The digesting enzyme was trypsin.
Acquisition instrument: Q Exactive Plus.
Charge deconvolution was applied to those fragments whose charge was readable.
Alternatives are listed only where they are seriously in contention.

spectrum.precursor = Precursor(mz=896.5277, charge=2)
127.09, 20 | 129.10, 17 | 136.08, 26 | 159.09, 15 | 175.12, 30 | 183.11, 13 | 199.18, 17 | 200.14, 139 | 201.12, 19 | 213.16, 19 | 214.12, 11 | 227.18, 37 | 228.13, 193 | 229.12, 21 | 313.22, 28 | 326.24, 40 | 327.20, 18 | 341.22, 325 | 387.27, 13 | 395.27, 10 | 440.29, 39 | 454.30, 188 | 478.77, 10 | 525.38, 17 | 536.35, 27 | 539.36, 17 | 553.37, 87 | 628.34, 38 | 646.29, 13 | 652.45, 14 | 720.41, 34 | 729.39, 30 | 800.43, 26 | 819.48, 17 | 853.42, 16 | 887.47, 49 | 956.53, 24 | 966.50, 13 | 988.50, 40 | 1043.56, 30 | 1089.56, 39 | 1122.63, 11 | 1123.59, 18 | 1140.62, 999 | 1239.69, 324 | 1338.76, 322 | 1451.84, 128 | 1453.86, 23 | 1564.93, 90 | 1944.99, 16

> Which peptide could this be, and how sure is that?
NILIVVPSHVFGEVLR
Confidence: 0.99

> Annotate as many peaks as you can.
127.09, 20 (n/a) | 129.10, 17 (n/a) | 136.08, 26 (n/a) | 159.09, 15 (n/a) | 175.12, 30 (y1) | 183.11, 13 (n/a) | 199.18, 17 (internal IL-CO) | 200.14, 139 (a2) | 201.12, 19 (internal EV-CO) | 213.16, 19 (internal IV) | 214.12, 11 (n/a) | 227.18, 37 (internal IL) | 228.13, 193 (b2) | 229.12, 21 (internal EV) | 313.22, 28 (a3) | 326.24, 40 (internal LIV) | 327.20, 18 (n/a) | 341.22, 325 (b3) | 387.27, 13 (y3) | 395.27, 10 (n/a) | 440.29, 39 (n/a) | 454.30, 188 (b4) | 478.77, 10 (y8²⁺) | 525.38, 17 (a5) | 536.35, 27 (b5-NH3) | 539.36, 17 (n/a) | 553.37, 87 (b5) | 628.34, 38 (n/a) | 646.29, 13 (n/a) | 652.45, 14 (b6) | 720.41, 34 (y6) | 729.39, 30 (n/a) | 800.43, 26 (n/a) | 819.48, 17 (y7) | 853.42, 16 (n/a) | 887.47, 49 (n/a) | 956.53, 24 (y8) | 966.50, 13 (n/a) | 988.50, 40 (n/a) | 1043.56, 30 (y9) | 1089.56, 39 (n/a) | 1122.63, 11 (n/a) | 1123.59, 18 (y10-NH3) | 1140.62, 999 (y10) | 1239.69, 324 (y11) | 1338.76, 322 (y12) | 1451.84, 128 (y13) | 1453.86, 23 (n/a) | 1564.93, 90 (y14) | 1944.99, 16 (n/a)

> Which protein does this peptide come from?
Glycerol-3-phosphate dehydrogenase [NAD(P)+] (gpsA, A0AB37VL01), residues 78 to 93.